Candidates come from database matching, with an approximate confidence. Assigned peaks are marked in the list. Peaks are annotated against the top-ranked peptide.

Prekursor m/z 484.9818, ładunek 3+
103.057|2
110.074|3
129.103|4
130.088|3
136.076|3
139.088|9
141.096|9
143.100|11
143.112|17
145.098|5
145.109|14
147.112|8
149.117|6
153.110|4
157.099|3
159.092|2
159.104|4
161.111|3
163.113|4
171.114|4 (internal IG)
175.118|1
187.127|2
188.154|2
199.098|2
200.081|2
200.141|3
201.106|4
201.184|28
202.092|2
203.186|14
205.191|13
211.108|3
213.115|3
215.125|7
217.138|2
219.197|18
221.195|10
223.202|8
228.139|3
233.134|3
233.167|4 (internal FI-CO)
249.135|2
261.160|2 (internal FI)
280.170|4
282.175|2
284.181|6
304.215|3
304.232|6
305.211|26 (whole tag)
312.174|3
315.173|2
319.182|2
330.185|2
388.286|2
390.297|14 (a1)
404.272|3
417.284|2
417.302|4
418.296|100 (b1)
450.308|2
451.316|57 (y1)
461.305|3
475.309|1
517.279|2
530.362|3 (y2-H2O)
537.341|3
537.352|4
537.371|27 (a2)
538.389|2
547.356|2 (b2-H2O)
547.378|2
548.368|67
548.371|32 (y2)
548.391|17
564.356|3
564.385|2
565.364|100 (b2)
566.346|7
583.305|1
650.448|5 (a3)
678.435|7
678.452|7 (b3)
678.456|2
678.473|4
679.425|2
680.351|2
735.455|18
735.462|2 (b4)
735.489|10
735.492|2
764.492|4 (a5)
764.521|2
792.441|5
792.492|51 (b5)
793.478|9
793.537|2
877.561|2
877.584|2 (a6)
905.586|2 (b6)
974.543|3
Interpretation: [iTRAQ8plex]-LFIGGIPK[iTRAQ8plex] 0.99
Calculated mass: 1451.9325 Da | Precursor error: -6.2 ppm | Matched intensity: 49% | Source protein: RNA-binding protein 47 (RBM47, A0ABI7YPA3)

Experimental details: In terms of species, the sample is from Felis catus. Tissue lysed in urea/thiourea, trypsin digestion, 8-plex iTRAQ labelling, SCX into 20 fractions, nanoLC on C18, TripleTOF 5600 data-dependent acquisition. Conditions of this sample: time: 7 days post-infection. Digestion enzyme: trypsin. Note that the instrument was TripleTOF 5600.